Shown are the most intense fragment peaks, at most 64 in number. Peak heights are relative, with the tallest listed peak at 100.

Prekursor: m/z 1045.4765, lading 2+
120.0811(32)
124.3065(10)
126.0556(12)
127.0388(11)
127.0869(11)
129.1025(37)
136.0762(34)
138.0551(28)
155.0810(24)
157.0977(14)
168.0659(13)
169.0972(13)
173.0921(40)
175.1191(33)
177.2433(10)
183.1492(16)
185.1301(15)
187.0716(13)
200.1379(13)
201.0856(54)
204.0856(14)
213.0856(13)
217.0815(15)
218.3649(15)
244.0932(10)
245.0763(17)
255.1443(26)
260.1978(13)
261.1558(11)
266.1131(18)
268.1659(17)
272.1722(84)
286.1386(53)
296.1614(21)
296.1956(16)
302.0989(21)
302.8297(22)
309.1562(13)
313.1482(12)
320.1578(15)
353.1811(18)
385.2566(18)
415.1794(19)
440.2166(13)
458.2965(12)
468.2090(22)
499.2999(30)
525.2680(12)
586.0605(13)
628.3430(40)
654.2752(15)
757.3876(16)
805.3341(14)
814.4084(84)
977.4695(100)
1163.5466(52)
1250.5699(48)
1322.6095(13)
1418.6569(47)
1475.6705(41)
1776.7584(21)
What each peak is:
ion	m/z
y8	977.4695
y2	272.1722
y7	814.4084
b2	201.0856
int. LGD	286.1386
y9	1163.5466
y10	1250.5699
y12	1418.6569
y13	1475.6705
a2	173.0921
y5	628.3430
immonium Y	136.0762
y1	175.1191
y4	499.2999
y2-NH3	255.1443
int. GP	155.0810
b5-H2O	468.2090
y16	1776.7584
b3-H2O	296.1614
int. GDE	302.0989
int. LGDE	415.1794
b4-H2O	353.1811
y3	385.2566
int. DE	245.0763
y6	757.3876
int. DE-CO	217.0815
b7-H2O	654.2752
int. AL	185.1301
int. EG	187.0716
int. PA	169.0972
int. GPAS	313.1482
int. GP-CO	127.0869
int. EN	244.0932
Call: EALGDEGPASWYGEENLPR (99%)
PTMs: none
Calculated monoisotopic mass: 2088.9389 Da
Mass error: -0.2 ppm
Share of listed intensity explained: 71%
Bonds covered: 14 of 18
Specificity: one end was not made by the enzyme
Order not fixed by the main ion series: E1-A2, G4-E6, P8-A9

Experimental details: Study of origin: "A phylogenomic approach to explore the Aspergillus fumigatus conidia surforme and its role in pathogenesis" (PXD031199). Recorded for this sample: material: conidial surface peptides (trypsin shaving); medium: potato dextrose agar. enzyme=trypsin. Data were collected on Q Exactive HF.